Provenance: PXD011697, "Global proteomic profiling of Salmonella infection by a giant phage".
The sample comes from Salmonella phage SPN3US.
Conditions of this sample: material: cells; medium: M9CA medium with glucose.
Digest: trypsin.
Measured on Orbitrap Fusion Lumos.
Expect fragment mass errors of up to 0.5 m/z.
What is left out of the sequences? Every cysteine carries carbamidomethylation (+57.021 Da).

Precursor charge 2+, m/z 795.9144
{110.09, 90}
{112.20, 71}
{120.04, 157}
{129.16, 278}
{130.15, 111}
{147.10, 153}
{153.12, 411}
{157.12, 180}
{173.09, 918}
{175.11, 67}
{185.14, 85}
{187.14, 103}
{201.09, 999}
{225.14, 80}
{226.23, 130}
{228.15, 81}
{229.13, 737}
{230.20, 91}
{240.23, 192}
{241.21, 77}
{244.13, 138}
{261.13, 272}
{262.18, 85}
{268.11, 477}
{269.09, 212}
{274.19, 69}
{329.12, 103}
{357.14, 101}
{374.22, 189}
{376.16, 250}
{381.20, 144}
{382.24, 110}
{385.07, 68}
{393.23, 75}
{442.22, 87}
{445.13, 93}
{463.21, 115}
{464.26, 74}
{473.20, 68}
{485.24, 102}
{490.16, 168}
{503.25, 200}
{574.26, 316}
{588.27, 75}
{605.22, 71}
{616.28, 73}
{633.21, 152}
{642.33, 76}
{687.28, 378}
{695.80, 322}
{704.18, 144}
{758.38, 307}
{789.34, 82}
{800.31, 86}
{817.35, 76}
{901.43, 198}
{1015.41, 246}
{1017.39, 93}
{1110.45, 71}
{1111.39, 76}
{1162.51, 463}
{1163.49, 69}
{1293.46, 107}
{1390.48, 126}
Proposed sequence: TVPMFNE(+14.02)ALAELNK
Confidence: 0.90
Modifications: methylation on E7; Chemical formula: C71H115N17O22S; Intensity explained: 49%; Cleavages seen: 12 of 13; Measured neutral mass: 1589.814 Da
Fragment ions: 201.09 [b2] | 173.09 [a2] | 1162.51 [y10] | 687.28 [y6] | 695.80 [y12²⁺] | 574.26 [y5] | 758.38 [y7] | 261.13 [y2] | 1015.41 [y9] | 503.25 [y4] | 901.43 [y8] | 374.22 [y3] | 120.04 [Imm-F] | 147.10 [y1] | 244.13 [y2-NH3] | 1293.46 [y11] | 485.24 [y4-H2O] | 357.14 [y3-NH3] | 1017.39 [b9] | 442.22 [y8-H2O²⁺] | 1163.49 [y10+i]